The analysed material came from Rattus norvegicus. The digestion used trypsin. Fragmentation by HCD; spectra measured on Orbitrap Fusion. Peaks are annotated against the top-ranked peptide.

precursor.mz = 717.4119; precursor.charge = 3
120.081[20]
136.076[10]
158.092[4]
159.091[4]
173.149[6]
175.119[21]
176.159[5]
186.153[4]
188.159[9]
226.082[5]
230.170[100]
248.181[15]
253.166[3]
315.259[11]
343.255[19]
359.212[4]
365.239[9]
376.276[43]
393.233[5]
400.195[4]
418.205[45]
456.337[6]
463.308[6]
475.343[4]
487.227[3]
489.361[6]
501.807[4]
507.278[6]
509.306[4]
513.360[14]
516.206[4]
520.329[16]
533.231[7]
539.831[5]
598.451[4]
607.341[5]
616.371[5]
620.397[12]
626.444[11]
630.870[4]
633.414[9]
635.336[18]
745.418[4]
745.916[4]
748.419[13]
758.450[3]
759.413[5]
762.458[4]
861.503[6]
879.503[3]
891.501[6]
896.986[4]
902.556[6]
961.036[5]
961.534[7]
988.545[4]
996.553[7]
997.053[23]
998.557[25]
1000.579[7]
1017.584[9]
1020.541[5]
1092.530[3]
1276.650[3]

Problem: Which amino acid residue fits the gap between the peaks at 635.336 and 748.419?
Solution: Difference 113.083, in line with leucine or isoleucine (L/I) (residue mass 113.084).

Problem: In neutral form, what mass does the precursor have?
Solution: M = (m/z − 1.00728) × 3 = 2149.214 Da.

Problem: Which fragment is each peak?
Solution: 376.276 y1, 463.308 y2, 520.329 y3, 633.414 y4, 762.458 y5, 891.501 y6, 1020.541 y7, 758.450 y11^2, 879.503 y13^2, 393.233 b1, 507.278 b2, 635.336 b3, 748.419 b4, 861.503 b5, 509.306 b6^2, 759.413 b10^2, 1000.579 b6-NH3, 365.239 a1, 607.341 a3, 136.076 Imm-Y, 230.170 intact tag

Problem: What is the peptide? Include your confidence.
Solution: {"[TMT6plex]-YNQILRIEEELGSK[TMT6plex]": "high, 99%"}

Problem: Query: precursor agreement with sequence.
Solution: The expected m/z is 717.4122, making the error -0.5 ppm.

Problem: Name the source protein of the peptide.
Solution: Alpha-enolase (Eno1, P04764), residues 407 to 420; the same sequence is also encoded elsewhere (other genes: 3).